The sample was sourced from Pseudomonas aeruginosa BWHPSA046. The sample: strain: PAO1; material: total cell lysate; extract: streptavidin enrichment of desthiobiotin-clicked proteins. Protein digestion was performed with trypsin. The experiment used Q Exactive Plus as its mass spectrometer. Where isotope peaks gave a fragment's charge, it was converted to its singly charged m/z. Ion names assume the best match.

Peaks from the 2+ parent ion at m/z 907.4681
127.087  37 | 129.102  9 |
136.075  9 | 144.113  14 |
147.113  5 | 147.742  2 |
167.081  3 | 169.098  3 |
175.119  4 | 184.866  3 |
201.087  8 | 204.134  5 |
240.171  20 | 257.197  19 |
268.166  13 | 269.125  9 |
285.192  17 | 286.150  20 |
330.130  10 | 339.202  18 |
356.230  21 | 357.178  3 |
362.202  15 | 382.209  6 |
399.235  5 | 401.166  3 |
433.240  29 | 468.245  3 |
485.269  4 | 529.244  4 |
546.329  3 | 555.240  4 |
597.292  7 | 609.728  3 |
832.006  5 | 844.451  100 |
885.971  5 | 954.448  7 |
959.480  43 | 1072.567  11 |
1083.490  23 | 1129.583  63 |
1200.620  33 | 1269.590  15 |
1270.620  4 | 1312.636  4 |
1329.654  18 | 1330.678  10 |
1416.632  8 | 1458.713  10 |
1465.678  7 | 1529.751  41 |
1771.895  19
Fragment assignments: y9 844.45; y12 1129.58; y10 959.48; y16 1529.75; y13 1200.62; y5 433.24; b3 356.23; a2 257.20; y14 1329.65; b3-NH3 339.20; b2 285.19; y4 362.20; a1 144.11; b2-NH3 268.17; y11 1072.57; y15 1458.71; int AEE 330.13; y1-H2O 129.10; int AE 201.09; b5-NH3 597.29; y1 147.11; y2 204.13; y14-NH3 1312.64; b4 485.27; int AEEA 401.17; b4-NH3 468.25; y6 546.33; int AGID 357.18
Proposed sequence: K[Carbamyl]LAEEAGIDPNSIAGTGK
Reliability: probable
Close rivals: n/a
Chemical formula: C76H128N22O29
Calculated monoisotopic mass: 1812.9218 Da
Mass error: -0.1 ppm
Intensity explained: 69%
Protein: Dihydrolipoyllysine-residue succinyltransferase component of 2-oxoglutarate dehydrogenase complex (sucB, Q9I3D2)
Residues: 119-136
Organism: Pseudomonas aeruginosa
Order not shown by the fragments: K1-L2, P10-S12, G15-T16